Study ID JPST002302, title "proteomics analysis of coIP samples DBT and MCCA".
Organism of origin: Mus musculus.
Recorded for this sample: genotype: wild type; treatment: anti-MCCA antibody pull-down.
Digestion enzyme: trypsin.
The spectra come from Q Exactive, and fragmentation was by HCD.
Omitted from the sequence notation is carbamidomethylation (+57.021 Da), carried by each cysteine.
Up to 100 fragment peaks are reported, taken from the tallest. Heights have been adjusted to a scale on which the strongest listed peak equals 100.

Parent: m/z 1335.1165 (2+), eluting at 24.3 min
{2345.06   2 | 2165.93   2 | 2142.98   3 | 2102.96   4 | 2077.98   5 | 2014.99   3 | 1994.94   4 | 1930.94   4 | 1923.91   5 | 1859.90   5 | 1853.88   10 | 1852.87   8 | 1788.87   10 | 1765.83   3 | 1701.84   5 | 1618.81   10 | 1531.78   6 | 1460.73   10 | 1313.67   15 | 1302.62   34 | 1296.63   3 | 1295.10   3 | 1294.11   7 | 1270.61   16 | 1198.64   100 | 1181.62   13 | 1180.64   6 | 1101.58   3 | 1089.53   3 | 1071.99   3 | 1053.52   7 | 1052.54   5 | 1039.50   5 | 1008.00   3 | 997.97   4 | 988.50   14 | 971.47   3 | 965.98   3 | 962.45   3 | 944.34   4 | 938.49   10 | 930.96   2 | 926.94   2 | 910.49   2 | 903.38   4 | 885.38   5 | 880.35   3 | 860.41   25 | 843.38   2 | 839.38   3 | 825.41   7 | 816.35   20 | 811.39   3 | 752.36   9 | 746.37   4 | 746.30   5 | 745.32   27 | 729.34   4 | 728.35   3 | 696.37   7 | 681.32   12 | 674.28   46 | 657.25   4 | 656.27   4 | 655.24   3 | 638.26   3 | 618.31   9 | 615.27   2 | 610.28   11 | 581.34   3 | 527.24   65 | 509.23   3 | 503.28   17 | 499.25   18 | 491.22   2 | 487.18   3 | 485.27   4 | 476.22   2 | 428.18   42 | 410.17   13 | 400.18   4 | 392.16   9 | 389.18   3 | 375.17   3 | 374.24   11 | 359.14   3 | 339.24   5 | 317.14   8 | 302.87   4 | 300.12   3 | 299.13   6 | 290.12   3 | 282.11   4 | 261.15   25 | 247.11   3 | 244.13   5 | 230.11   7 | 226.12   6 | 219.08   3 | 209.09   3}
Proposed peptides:
1. QSTQVMAASM[+15.9949]SAFDPLKNQDEINK [75%]
2. QSTQVM[+15.9949]AASMSAFDPLKNQDEINK [10%]
The doubt is over which residue is modified.
Source protein: TFG protein (Tfg, Q9Z1A1)
Measured neutral mass: 2668.218 Da
Matched peaks, taking the likeliest candidate:
1198.64 → y10
527.24 → b5-NH3
428.18 → b4-NH3
261.15 → y2
860.41 → y7
503.28 → y4
1313.67 → y11
988.50 → y8
1181.62 → y10-NH3
374.24 → y3
1618.81 → y14
1788.87 → y16-CH4SO
1460.73 → y12
1853.88 → y16 isotope
618.31 → y5
317.14 → b3
1852.87 → y16
696.37 → internal PLKNQD
230.11 → internal TQ
1531.78 → y13
299.13 → b3-H2O
1180.64 → y10-H2O
1859.90 → y17-CH4SO
339.24 → internal PLK
1701.84 → y15-CH4SO
244.13 → y2-NH3
485.27 → y4-H2O
746.37 → y6
1930.94 → y18-CH4SO
729.34 → y6-NH3
997.97 → y18 2+
1994.94 → y18
1296.63 → y11-NH3
728.35 → y6-H2O
300.12 → b3-NH3
971.47 → y8-NH3
581.34 → internal PLKNQ
1765.83 → y15
962.45 → b18 2+
965.98 → y18-CH4SO 2+
487.18 → internal NQDE
1101.58 → y9
926.94 → y16 2+
843.38 → y7-NH3